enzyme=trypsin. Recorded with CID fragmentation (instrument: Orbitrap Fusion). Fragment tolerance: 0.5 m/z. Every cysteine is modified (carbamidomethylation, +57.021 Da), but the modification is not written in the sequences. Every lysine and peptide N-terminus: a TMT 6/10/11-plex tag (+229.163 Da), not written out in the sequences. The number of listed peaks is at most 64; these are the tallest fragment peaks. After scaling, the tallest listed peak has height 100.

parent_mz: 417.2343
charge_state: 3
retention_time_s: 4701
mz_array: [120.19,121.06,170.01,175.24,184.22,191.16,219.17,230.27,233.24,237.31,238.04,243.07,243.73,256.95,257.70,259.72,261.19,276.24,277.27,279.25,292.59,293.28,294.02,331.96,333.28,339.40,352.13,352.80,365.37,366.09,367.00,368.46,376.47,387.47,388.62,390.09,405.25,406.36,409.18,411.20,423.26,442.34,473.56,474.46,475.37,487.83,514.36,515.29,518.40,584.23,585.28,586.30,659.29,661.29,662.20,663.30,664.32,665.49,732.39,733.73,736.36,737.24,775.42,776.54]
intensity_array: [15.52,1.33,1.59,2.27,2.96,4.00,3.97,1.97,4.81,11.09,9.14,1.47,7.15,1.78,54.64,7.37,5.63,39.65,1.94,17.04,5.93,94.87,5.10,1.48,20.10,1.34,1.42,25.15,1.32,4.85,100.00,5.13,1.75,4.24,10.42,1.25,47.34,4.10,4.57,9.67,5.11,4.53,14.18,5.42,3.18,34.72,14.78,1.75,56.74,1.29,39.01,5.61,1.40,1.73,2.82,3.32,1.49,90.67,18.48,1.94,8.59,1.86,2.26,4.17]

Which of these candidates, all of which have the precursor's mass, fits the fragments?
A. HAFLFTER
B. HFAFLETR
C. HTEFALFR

Candidate B. Matched ions (b and y): 14 for A, 19 for B and 4 for C.

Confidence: 0.99
Annotated peaks: 367.00 b4 2+ | 293.28 b3 2+ | 665.49 y5 | 518.40 y4 | 257.70 b2 2+ | 405.25 y3 | 276.24 y2 | 585.28 b3 | 487.83 b6 2+ | 333.28 y5 2+ | 732.39 b4 | 120.19 immonium F | 514.36 b2 | 411.20 p-H2O 3+ | 736.36 y6 | 259.72 y4 2+ | 586.30 b3 M+1 | 423.26 b5 2+ | 442.34 y7 2+ | 406.36 y3 M+1 | 184.22 b1 2+ | 175.24 y1 | 737.24 y6 M+1 | 515.29 b2 M+1